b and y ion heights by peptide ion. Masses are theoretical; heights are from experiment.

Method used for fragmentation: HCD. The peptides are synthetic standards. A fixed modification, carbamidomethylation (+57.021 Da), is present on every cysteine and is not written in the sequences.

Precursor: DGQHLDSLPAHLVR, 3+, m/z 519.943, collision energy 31
173.056: 4 "b2" | 175.119: 25 "y1" | 262.669: 42 "y4++" | 274.187: 8 "y2"
346.714: 100 "y6++" | 377.162: 6 "b7++" | 387.271: 21 "y3" | 438.173: 8 "b4"
446.772: 6 "y8++" | 504.285: 7 "y9++" | 524.330: 33 "y4" | 551.257: 16 "b5"
560.827: 14 "y10++" | 595.367: 30 "y5" | 629.357: 24 "y11++" | 692.420: 81 "y6"
753.316: 38 "b7" | 866.400: 24 "b8"

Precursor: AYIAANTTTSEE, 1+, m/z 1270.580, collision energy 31
148.060: 3 "y1" | 235.108: 60 "b2" | 277.103: 8 "y2" | 348.192: 100 "b3"
364.135: 11 "y3" | 419.229: 76 "b4" | 465.183: 18 "y4" | 490.266: 48 "b5"
566.230: 14 "y5" | 604.309: 20 "b6" | 667.278: 7 "y6" | 705.357: 34 "b7"
781.321: 6 "y7" | 806.404: 6 "b8" | 852.358: 5 "y8" | 907.452: 3 "b9"
923.395: 3 "y9"

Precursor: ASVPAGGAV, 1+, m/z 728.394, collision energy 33
118.086: 1 "y1" | 159.076: 1 "b2" | 189.123: 3 "y2" | 246.145: 1 "y3"
258.145: 1 "b3" | 303.166: 6 "y4" | 355.198: 2 "b4" | 374.203: 5 "y5"
426.235: 1 "b5" | 471.256: 100 "y6" | 483.256: 1 "b6" | 540.278: 1 "b7"
570.325: 6 "y7" | 611.315: 1 "b8"

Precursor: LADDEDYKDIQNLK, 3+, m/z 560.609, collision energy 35
147.113: 37 "y1" | 185.128: 37 "b2" | 260.197: 31 "y2" | 300.155: 3 "b3"
374.240: 34 "y3" | 429.756: 17 "y7++" | 502.298: 22 "y4" | 511.287: 28 "y8++"
568.801: 19 "y9++" | 615.382: 39 "y5" | 633.322: 25 "y10++" | 690.836: 48 "y11++"
730.409: 78 "y6" | 748.349: 81 "y12++" | 783.868: 100 "y13++" | 858.504: 53 "y7"
1021.568: 39 "y8" | 1065.437: 15 "b9" | 1136.595: 20 "y9"

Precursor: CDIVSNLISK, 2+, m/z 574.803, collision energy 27
147.113: 6 "y1" | 234.145: 27 "y2" | 276.065: 100 "b2" | 331.198: 1 "y6++"
347.229: 11 "y3" | 380.732: 1 "y7++" | 389.149: 73 "b3" | 437.274: 1 "y8++"
460.313: 4 "y4" | 488.217: 10 "b4" | 661.388: 87 "y6" | 689.292: 2 "b6"
760.456: 100 "y7" | 802.376: 5 "b7" | 873.540: 51 "y8" | 915.460: 2 "b8"
988.567: 14 "y9" | 1002.492: 1 "b9"

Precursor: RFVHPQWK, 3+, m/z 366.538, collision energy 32
147.113: 100 "y1" | 279.655: 22 "y4++" | 304.177: 19 "b2" | 333.192: 30 "y2"
383.211: 9 "b6++" | 403.245: 60 "b3" | 540.304: 52 "b4" | 558.303: 14 "y4"
637.357: 7 "b5"

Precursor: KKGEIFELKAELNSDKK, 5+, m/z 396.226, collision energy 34
129.102: 100 "b2++" | 138.108: 1 "y2++" | 147.113: 19 "y1" | 186.120: 3 "b5+++"
195.621: 1 "y3++" | 235.143: 1 "b6+++" | 239.137: 2 "y4++" | 257.197: 5 "b2"
275.208: 16 "y2" | 278.676: 1 "b5++" | 296.158: 1 "y5++" | 314.219: 1 "b3"
352.211: 2 "b6++" | 390.235: 5 "y3" | 416.732: 1 "b7++" | 417.222: 2 "y7++"
443.261: 5 "b4" | 452.740: 1 "y8++" | 477.267: 12 "y4" | 516.788: 4 "y9++"
572.840: 1 "b10++" | 591.310: 8 "y5" | 637.361: 3 "b11++" | 637.851: 2 "y11++"
703.414: 2 "b6" | 704.394: 5 "y6" | 832.449: 2 "y14++" | 832.456: 2 "b7"
833.436: 2 "y7" | 904.473: 4 "y8" | 945.540: 1 "b8"

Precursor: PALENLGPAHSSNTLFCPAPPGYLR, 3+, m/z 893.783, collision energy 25
169.097: 14 "b2" | 175.119: 5 "y1" | 282.181: 8 "b3" | 288.203: 1 "y2"
351.700: 20 "y6++" | 411.224: 10 "b4" | 435.745: 16 "y8++" | 500.764: 3 "b10++"
515.761: 21 "y9++" | 525.267: 5 "b5" | 544.280: 1 "b11++" | 589.295: 2 "y10++"
605.341: 6 "y5" | 638.351: 7 "b6" | 644.818: 4 "b13++" | 645.837: 2 "y11++"
695.341: 21 "b14++" | 702.393: 43 "y6" | 751.884: 23 "b15++" | 773.430: 8 "y7"
825.418: 18 "b16++" | 840.414: 1 "y15++" | 863.462: 2 "b9" | 870.483: 100 "y8"
905.433: 27 "b17++" | 908.944: 3 "y16++" | 953.959: 2 "b18++" | 989.478: 8 "b19++"
992.989: 4 "y18++" | 1000.521: 3 "b10" | 1021.499: 13 "y19++" | 1030.514: 27 "y9"
1078.041: 4 "y20++" | 1135.063: 5 "y21++" | 1177.582: 21 "y10" | 1199.584: 4 "y22++"
1256.126: 4 "y23++" | 1288.628: 1 "b13" | 1290.666: 3 "y11" | 1291.645: 3 "y24++"
1502.760: 5 "b15" | 1649.828: 5 "b16" | 1809.859: 1 "b17"

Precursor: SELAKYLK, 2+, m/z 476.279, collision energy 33
147.113: 56 "y1" | 217.082: 100 "b2" | 260.197: 15 "y2" | 311.700: 3 "y5++"
330.166: 20 "b3" | 368.242: 43 "y6++" | 401.203: 9 "b4" | 423.260: 26 "y3"
432.763: 13 "y7++" | 529.298: 4 "b5" | 551.355: 19 "y4" | 622.392: 61 "y5"
692.361: 14 "b6" | 735.476: 75 "y6" | 864.519: 4 "y7"

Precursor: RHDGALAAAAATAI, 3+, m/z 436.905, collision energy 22
132.102: 51 "y1" | 203.139: 27 "y2" | 205.101: 1 "b3++" | 233.611: 1 "b4++"
269.130: 3 "b5++" | 294.167: 1 "b2" | 304.187: 4 "y3" | 325.672: 9 "b6++"
361.191: 14 "b7++" | 375.224: 1 "y4" | 396.709: 36 "b8++" | 409.194: 1 "b3"
432.228: 94 "b9++" | 446.261: 1 "y5" | 467.746: 100 "b10++" | 503.265: 45 "b11++"
517.298: 1 "y6" | 537.253: 9 "b5" | 553.789: 25 "b12++" | 588.335: 1 "y7"
589.307: 3 "b13++" | 650.337: 4 "b6" | 721.374: 4 "b7" | 792.411: 5 "b8"
863.448: 7 "b9" | 934.485: 4 "b10" | 1005.522: 2 "b11"